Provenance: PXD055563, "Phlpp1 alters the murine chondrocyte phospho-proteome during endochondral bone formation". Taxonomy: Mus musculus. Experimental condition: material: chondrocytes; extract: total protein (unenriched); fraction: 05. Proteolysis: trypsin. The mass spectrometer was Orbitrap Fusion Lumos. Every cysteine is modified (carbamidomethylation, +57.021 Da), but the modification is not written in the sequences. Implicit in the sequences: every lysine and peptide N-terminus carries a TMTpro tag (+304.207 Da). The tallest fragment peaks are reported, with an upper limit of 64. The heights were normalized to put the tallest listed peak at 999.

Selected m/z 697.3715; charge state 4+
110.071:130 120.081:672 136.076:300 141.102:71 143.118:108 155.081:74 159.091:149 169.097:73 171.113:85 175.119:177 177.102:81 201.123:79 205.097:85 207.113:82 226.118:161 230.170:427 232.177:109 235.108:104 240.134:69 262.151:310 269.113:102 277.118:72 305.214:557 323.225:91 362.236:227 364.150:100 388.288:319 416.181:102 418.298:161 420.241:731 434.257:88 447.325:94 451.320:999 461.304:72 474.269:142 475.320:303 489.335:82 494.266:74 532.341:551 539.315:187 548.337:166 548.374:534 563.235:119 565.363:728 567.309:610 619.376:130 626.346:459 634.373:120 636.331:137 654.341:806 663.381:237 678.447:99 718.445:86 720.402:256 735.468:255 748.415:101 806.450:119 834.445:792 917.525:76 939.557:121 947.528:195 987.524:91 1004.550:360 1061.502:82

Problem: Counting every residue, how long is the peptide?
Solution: A total of 23 residues.

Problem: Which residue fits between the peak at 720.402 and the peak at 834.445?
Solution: The spacing comes out at 114.043. That corresponds to asparagine (N), residue mass 114.043.

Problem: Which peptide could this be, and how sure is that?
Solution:
1. GIGMGNLGPAGMGMEGIGFGINK | very strong

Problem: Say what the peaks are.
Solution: 451.320: y1, 565.363: y2, 678.447: y3, 735.468: y4, 939.557: y6, 362.236: b1, 475.320: b2, 532.341: b3, 663.381: b4, 720.402: b5, 834.445: b6, 947.528: b7, 1004.550: b8, 548.337: y2-NH3, 718.445: y4-NH3, 987.524: b8-NH3, 447.325: a2, 806.450: a6, 141.102: internal-PA-CO, 143.118: internal-IG-CO, 155.081: internal-GP, 169.097: internal-PA, 171.113: internal-IG, 177.102: internal-GF-CO, 205.097: internal-GF, 226.118: internal-GPA, 120.081: imm(F), 305.214: intact tag

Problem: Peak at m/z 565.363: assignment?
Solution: m/z 565.363 corresponds to y2, i.e. the last 2 residues (NK), charge 1+.

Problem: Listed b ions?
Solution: b1, b2, b3, b4, b5, b6, b7 and b8.